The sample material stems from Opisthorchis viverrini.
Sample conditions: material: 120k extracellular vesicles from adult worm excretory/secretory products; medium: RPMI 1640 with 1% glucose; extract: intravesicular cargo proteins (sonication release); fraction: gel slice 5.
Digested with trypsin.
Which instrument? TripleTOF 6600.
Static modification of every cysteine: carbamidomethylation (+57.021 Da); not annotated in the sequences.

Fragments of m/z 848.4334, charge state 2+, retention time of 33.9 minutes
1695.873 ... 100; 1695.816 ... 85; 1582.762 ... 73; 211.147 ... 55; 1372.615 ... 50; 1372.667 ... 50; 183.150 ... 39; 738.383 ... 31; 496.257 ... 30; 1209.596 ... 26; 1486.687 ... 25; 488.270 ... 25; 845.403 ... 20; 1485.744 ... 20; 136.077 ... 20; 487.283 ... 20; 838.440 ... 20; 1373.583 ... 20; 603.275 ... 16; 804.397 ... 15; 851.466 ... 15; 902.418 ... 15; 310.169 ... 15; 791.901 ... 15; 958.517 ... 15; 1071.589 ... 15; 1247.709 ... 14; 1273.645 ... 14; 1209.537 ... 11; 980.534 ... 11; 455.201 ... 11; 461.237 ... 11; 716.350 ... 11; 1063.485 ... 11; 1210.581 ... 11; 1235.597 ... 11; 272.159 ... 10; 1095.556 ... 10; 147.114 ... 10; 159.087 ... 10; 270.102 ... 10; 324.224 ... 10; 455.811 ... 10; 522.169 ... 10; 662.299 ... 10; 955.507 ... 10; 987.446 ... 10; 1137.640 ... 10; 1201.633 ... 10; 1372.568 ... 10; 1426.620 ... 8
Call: LPIYNDEIIEWYK, probability 0.99
Theoretical neutral mass: 1694.8556 Da; Precursor neutral mass: 1694.852 Da
Labelled peaks:
y1	147.114
y2	310.169
y3	496.257
y5	738.383
y6	851.466
y7	980.534
y8	1095.556
y9	1209.596
y10	1372.667
y11	1485.744
y12	1582.762
y12 2+	791.901
b2	211.147
b3	324.224
b4	487.283
b6	716.350
b7	845.403
b8	958.517
b9	1071.589
a2	183.150
precursor	1695.873
internal PIYND	603.275
imm. Y	136.077
y9 isotope	1210.581